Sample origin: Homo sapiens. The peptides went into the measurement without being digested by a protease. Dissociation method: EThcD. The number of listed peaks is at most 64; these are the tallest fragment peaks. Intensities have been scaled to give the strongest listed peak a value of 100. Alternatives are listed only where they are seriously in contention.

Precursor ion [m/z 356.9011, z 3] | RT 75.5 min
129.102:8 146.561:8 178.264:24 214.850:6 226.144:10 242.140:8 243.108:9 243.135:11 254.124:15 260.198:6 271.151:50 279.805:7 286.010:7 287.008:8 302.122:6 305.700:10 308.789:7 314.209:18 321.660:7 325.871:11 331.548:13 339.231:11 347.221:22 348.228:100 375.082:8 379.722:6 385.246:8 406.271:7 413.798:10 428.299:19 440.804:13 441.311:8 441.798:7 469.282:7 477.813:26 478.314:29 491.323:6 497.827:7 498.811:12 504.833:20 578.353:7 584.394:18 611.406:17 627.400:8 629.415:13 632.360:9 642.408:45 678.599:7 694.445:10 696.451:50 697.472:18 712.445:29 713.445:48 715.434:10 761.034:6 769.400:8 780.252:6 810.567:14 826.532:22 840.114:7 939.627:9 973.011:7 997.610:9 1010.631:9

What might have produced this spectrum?
1. NQLLRALKL [very high]

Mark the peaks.
- 260.198: y2
- 413.798: y7^2
- 428.299: z4
- 584.394: z5
- 697.472: z6
- 810.567: z7
- 243.108: b2
- 469.282: b4
- 642.408: c5
- 713.445: c6
- 826.532: c7
- 477.813: c8^2
- 478.314: c8^2+i

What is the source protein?
Protein zer-1 homolog (ZER1, Q7Z7L7), residues 388 to 396.

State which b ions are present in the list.
b2 and b4.

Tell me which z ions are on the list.
z4, z5, z6 and z7.

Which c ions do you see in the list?
c5, c6, c7 and c8.